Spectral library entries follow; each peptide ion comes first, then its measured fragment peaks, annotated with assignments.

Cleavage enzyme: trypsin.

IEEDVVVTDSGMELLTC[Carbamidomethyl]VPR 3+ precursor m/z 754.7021
171.11 | 1069
183.14 | 1069
215.14 | 1069 a2
217.08 | 1069
243.13 | 2137 b2
272.17 | 2114 y2
286.12 | 2112
297.18 | 1069
325.19 | 1603
328.18 | 1069
329.19 | 1577
371.24 | 2112 y3
410.21 | 1603
443.23 | 1069
473.21 | 3181
531.30 | 3205
556.29 | 1603
572.27 | 2137
586.28 | 1603
632.31 | 9999 y5
640.26 | 1069
667.34 | 1069 b6-H2O
685.34 | 6850 b6
745.40 | 8988 y6
756.46 | 1069
784.41 | 3715 b7
819.35 | 1603
859.50 | 1577
886.45 | 1069
904.46 | 1577
906.49 | 1069
985.49 | 2112
987.52 | 2671 y8
1022.49 | 1603
1047.49 | 1092
1067.54 | 2646
1175.62 | 2137
1275.57 | 1603 b12
1377.64 | 2074 y12
1508.82 | 2671
Assignment confidence: high

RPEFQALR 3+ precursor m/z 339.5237
102.05 | 367
112.09 | 271
120.08 | 5341 Imm-F
130.05 | 367
175.12 | 1267 y1
180.12 | 363 y3^2+
195.11 | 1179
231.11 | 1794
232.11 | 269
254.16 | 4753 b2
271.18 | 1274 y2-NH3
288.21 | 3603 y2
329.67 | 1193 b5^2+
359.24 | 9882 y3
365.20 | 2402 b3-H2O
383.20 | 9999 b3
429.73 | 542
470.27 | 7153 y4-NH3
484.27 | 367
487.30 | 3625 y4
502.28 | 1784 a4
512.26 | 405 b4-H2O
530.28 | 3916 b4
547.30 | 4692
599.32 | 183
617.34 | 605 y5-NH3
617.35 | 450
622.33 | 235
630.38 | 275
634.37 | 230 y5
658.34 | 729 b5
1016.57 | 725 precursor
1017.55 | 121
Assignment confidence: high